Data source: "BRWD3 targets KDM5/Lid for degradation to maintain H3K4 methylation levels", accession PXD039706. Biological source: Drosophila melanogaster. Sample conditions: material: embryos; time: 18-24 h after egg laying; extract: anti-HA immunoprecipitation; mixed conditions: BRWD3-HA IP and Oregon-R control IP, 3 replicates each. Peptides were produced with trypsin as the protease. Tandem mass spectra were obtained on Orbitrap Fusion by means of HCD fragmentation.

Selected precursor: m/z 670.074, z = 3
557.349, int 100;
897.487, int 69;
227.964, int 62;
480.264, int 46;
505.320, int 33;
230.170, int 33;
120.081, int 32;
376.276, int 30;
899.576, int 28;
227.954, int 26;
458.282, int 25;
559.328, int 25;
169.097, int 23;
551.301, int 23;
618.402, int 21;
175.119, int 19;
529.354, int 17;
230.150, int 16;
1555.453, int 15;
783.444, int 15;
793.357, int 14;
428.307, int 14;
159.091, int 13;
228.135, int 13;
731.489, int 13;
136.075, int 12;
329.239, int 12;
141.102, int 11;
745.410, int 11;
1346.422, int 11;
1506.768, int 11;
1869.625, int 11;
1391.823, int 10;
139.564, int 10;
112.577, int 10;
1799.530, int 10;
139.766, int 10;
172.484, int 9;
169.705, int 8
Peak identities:
376.276: y1 +K[TMT6plex]
505.320: y2 +E
618.402: y3 +I
731.489: y4 +L
899.576: y6 +PA
458.282: b2 +[TMT6plex]-ID
783.444: b5 +PDI
897.487: b6 +N
230.170: intact tag
Best hit: [TMT6plex]-IDPDINLVPALIEK[TMT6plex]
Confidence: firm
Other contenders: none in contention
Chemical formula: C87[13C]8H160N18[15N]2O26; Calculated monoisotopic mass: 2007.2022 Da; Bonds covered: 8 of 13; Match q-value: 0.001; Measured neutral mass: 2007.200 Da; Order not fixed by the main ion series: I1-D2, P3-I5, L7-V8, P9-A10